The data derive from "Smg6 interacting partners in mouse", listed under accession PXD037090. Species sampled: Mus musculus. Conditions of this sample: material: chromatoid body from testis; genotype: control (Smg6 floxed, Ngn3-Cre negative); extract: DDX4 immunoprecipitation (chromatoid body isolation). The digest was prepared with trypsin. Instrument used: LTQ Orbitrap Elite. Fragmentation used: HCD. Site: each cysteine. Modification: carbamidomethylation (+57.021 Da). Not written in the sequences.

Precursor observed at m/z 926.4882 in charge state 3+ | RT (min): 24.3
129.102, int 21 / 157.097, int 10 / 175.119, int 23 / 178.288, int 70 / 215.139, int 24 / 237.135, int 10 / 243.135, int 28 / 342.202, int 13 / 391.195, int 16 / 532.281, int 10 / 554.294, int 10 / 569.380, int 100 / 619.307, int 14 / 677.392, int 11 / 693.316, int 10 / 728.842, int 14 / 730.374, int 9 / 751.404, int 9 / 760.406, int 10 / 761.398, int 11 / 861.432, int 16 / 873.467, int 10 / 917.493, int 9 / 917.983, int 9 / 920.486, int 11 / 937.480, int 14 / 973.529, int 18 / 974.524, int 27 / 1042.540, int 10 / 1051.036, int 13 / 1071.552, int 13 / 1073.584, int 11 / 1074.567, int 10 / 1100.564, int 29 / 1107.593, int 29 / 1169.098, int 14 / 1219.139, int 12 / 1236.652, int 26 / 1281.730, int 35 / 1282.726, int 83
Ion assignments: y1+ at 175.12, y3+ at 391.20, y5+ at 619.31, y7+ at 861.43, y8+ at 974.52, y9+ at 1073.58, y10+ at 1236.65, y17++ at 1051.04, y18++ at 1100.56, y19++ at 1169.10, b2+ at 243.14, b3+ at 342.20, b6+ at 677.39, b18-NH3++ at 1071.55, a2+ at 215.14, precursor-H2O+++ at 920.49
Candidate: ELVVHVLDKQDHQYVIEILDESR
P(correct): 0.99
Next best: none
Modified residues: none
Calculated mass: 2776.4396 Da
Error: +1.2 ppm
Intensity explained: 35%
Precursor neutral mass: 2776.443 Da